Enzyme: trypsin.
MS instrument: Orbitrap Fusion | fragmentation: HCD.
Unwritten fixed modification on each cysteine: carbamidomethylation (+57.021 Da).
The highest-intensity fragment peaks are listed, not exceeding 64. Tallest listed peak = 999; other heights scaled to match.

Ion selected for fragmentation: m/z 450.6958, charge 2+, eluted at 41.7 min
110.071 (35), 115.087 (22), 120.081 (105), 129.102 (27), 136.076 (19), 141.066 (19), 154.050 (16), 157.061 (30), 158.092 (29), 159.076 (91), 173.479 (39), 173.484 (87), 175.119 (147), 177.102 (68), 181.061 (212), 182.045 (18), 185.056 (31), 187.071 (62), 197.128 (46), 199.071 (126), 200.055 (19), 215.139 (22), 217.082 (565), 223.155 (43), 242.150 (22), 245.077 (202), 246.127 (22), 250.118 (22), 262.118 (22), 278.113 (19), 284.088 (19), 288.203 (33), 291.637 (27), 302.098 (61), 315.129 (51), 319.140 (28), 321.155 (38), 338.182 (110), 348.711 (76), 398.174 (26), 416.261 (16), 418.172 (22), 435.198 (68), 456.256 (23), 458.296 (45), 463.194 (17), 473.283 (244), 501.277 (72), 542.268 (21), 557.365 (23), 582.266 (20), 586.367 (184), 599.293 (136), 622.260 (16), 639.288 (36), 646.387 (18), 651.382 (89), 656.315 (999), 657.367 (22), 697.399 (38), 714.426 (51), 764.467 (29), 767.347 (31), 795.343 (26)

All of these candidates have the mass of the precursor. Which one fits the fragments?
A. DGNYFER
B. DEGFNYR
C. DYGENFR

DEGFNYR, candidate B. Totals of matched b and y ions: 1 for A, 6 for B and 1 for C.

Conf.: secure, 99%
Ion assignments: 120.081 -> imm. F, 136.076 -> imm. Y, 158.092 -> y1-NH3, 175.119 -> y1, 217.082 -> a2, 245.077 -> b2, 250.118 -> int NY-CO, 262.118 -> int FN, 278.113 -> int NY, 284.088 -> b3-H2O, 291.637 -> y4-NH3++, 302.098 -> b3, 319.140 -> int GFN, 321.155 -> y2-NH3, 338.182 -> y2, 435.198 -> y3-NH3, 582.266 -> y4-NH3, 599.293 -> y4, 639.288 -> y5-NH3, 656.315 -> y5, 767.347 -> y6-H2O
Likely interfering peptide: DAQIGQLR (2+, m/z 450.75): 187.071 -> b2, 288.203 -> y2, 315.129 -> b3, 416.261 -> y3, 473.283 -> y4, 586.367 -> y5, 714.426 -> y6